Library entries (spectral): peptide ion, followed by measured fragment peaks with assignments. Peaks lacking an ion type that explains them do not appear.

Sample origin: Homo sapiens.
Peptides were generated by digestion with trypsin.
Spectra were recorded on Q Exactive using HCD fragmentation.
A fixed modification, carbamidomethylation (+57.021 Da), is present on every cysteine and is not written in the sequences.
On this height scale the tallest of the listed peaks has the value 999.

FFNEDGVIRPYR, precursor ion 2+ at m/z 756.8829
<pre>
[102.055] 53 [immonium E]
[112.087] 41 [immonium R-17]
[120.081] 296 [immonium F]
[136.075] 53 [immonium Y]
[175.119] 216 [y1]
[216.097] 15 [internal-NE-28]
[226.081] 12 [internal-NE-18]
[244.092] 18 [internal-NE]
[267.149] 211 [a2]
[295.144] 62 [b2]
[359.119] 12 [internal-NED]
[409.186] 18 [b3]
[418.208] 37 [y3-17]
[430.758] 999 [y7^2]
[435.235] 181 [y3]
[488.271] 111 [y8^2]
[530.305] 56 [internal-IRPY]
[538.226] 14 [b4]
[574.309] 79 [y4-17]
[591.332] 12 [y4]
[601.300] 20 [y10-17^2]
[609.814] 75 [y10^2]
[653.259] 19 [b5]
[683.348] 71 [y11^2]
[687.391] 101 [y5-17]
[704.413] 35 [y5]
[747.873] 73 [precursor-18^2]
[748.368] 115 [precursor-17^2]
[843.481] 86 [y7-17]
[860.505] 66 [y7]
[958.505] 82 [y8-17]
[975.525] 19 [y8]
[1078.531] 90 [b9]
[1087.546] 66 [y9-17]
[1200.620] 13 [y10-18]
[1201.591] 135 [y10-17]
[1218.619] 17 [y10]
[1310.645] 49 [a11]
[1338.638] 59 [b11]
[1348.668] 12 [y11-17]
</pre>
Confidence in the match: 0.99

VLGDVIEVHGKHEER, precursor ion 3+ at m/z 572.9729
<pre>
[110.071] 43 [immonium H]
[171.112] 14 [internal-LG]
[175.119] 89 [y1]
[185.165] 755 [a2]
[213.160] 241 [b2]
[243.133] 31 [internal-IE]
[270.181] 25 [b3]
[272.124] 157 [internal-GDV]
[286.139] 65 [internal-LGD]
[304.161] 125 [y2]
[323.182] 15 [internal-HGK]
[342.202] 27 [internal-VIE]
[357.212] 65 [a4]
[385.208] 104 [b4]
[433.203] 43 [y3]
[446.722] 141 [y7^2]
[496.258] 107 [y8^2]
[551.772] 39 [y9-18^2]
[560.777] 99 [y9^2]
[570.262] 131 [y4]
[617.319] 232 [y10^2]
[666.853] 216 [y11^2]
[698.356] 44 [y5]
[724.367] 90 [y12^2]
[743.872] 63 [y13-18^2]
[752.877] 999 [y13^2]
[755.377] 360 [y6]
[809.419] 288 [y14^2]
[875.418] 21 [y7-17]
[892.437] 451 [y7]
[991.505] 203 [y8]
[1102.534] 21 [y9-18]
[1120.547] 245 [y9]
[1233.631] 58 [y10]
</pre>
Confidence in the match: 0.99